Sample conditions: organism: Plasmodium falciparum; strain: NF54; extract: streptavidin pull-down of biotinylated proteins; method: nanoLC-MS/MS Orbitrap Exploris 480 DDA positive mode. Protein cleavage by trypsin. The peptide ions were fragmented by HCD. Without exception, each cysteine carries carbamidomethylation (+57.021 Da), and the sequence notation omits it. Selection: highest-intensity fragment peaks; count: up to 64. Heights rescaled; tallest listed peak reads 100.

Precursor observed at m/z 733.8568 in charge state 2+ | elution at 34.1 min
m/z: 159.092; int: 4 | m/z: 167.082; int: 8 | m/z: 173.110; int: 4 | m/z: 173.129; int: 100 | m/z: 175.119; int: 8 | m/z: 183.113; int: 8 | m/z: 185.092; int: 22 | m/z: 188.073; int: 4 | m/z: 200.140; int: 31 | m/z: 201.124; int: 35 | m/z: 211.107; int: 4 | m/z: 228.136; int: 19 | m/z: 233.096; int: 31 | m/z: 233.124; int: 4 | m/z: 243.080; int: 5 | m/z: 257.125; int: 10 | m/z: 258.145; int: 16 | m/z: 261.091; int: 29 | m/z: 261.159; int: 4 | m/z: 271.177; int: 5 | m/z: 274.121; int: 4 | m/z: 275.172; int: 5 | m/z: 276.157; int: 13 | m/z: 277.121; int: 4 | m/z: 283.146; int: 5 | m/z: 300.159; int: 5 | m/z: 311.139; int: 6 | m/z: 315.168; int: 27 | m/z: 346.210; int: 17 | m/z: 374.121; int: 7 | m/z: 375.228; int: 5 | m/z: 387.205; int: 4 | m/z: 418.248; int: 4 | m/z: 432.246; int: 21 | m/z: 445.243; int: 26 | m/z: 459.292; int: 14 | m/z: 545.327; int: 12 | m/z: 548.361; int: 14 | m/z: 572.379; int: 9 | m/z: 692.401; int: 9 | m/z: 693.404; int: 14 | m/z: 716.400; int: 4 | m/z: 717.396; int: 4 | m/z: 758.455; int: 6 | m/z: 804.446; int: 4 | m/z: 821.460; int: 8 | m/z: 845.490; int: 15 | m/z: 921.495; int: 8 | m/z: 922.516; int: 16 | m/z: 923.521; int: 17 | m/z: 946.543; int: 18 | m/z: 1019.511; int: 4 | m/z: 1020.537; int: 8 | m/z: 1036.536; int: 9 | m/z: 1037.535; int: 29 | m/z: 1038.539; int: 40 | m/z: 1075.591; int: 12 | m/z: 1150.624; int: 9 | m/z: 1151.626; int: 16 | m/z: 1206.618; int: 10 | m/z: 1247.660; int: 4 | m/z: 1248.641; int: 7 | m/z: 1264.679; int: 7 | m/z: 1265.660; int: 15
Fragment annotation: W immonium = 159.09, a2 = 233.10, b2-H2O = 243.08, y2-NH3 = 258.15, b2 = 261.09, y2 = 275.17, y3 = 346.21, b3-H2O = 374.12, int(SWL) = 387.21, y4 = 459.29, y5 = 572.38, y6 = 758.46, y7 = 845.49, y8 = 946.54, y9 = 1075.59, y10 = 1206.62
Best hit: EMMETSWLLAQK, 0.99
Modifications: none
Elemental formula: C64H103N15O20S2
Calculated mass: 1465.6945 Da
Share of listed intensity explained: 24%
Cleavages seen: 9 of 11